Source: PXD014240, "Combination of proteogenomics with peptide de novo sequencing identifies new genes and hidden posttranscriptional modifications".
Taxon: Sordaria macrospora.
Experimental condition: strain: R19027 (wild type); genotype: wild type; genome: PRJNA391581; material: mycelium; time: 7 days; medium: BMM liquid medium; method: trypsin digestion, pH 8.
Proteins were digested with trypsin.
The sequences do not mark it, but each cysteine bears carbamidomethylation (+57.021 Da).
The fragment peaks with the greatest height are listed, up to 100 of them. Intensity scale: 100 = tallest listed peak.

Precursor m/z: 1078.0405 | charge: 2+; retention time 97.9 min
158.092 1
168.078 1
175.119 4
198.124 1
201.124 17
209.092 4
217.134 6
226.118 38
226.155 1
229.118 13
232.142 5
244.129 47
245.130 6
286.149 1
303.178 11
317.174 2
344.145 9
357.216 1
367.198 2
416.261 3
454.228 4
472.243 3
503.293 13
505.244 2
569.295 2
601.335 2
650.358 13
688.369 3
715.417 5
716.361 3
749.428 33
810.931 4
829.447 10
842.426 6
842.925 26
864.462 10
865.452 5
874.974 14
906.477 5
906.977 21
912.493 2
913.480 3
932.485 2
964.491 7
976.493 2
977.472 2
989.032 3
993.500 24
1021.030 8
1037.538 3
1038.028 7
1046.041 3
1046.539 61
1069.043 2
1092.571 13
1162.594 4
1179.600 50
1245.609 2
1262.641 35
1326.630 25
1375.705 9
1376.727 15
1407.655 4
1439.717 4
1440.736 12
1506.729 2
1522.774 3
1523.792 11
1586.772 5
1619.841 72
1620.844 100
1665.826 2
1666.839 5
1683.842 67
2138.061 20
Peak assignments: y1 at 175.119; y2 at 232.142; y3 at 303.178; y4 at 416.261; y5 at 503.293; y6 at 650.358; y7 at 749.428; y8 at 864.462; y9 at 993.500; y10 at 1092.571; y11 at 1179.600; y12 at 1326.630; y13 at 1439.717; y14 at 1586.772; y15 at 1683.842; y15++ at 842.426; y16++ at 906.477; b2 at 229.118; b3 at 344.145; b4 at 472.243; b5 at 569.295; b6 at 716.361; b7 at 829.447; b8 at 976.493; b10 at 1162.594; y1-NH3 at 158.092; y3-NH3 at 286.149; y12-CH4SO at 1262.641; y15-CH4SO at 1619.841; y15-H2O at 1665.826; y15-NH3 at 1666.839; b4-H2O at 454.228; a2 at 201.124; a6 at 688.369; p-CH4SO++ at 1046.041; p-H2O++ at 1069.043; int. LDK at 357.216; int. PFLM[Oxidation] at 505.244; y15-CH4SO iso1 at 1620.844
Sequence: DLDKPFLM[Oxidation]SVEDVFSIAGR - firm
Mods: oxidation on M8; Elemental formula: C96H151N23O31S; Monoisotopic mass: 2154.0667 Da; Share of listed intensity explained: 62%; Backbone bonds with an ion: 17 of 18; Protein: Elongation factor Tu (SMACR_02588, A0A8S8ZRP3); Organism: Sordaria macrospora; Neutral mass: 2154.066 Da; Stretches of unproven order: D1-L2